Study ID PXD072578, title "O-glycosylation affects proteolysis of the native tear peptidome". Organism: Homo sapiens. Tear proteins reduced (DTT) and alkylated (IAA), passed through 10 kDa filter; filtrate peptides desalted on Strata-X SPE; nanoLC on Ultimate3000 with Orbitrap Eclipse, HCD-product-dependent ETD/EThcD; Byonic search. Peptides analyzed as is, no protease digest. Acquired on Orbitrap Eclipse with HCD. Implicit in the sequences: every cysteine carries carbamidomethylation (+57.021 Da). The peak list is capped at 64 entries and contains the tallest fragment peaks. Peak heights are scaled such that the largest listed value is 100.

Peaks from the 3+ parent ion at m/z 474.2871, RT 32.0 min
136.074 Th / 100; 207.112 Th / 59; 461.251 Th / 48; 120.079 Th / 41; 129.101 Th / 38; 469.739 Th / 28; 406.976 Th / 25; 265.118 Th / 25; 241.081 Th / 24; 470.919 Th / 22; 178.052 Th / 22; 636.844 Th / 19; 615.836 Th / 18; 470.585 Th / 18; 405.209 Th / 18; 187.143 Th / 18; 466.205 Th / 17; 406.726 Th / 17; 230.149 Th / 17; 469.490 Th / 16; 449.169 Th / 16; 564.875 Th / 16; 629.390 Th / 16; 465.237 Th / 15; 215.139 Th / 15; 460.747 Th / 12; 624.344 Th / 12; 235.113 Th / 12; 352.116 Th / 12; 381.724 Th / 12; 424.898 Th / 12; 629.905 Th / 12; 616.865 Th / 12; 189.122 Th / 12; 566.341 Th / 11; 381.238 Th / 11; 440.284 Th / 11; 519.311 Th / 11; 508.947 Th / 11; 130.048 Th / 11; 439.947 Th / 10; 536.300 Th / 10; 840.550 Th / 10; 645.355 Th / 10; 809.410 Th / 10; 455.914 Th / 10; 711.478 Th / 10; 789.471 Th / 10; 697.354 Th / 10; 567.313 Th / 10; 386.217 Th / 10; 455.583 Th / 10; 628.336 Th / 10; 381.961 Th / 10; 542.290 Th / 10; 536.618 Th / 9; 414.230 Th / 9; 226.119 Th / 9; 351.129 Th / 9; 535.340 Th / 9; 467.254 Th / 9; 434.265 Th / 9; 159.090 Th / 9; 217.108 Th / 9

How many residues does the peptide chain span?
12 amino acid residues.

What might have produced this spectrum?
YEKRVLITKTLG, 99%

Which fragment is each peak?
imm(Y): 136.074
y2: 189.122
a2: 265.118
y5: 519.311
y10(2+): 564.875
b9(2+): 566.341
b10(2+): 616.865
y11(2+): 629.390
b6: 789.471

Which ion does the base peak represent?
At m/z 136.074: imm(Y), corresponding to the immonium ion of tyrosine.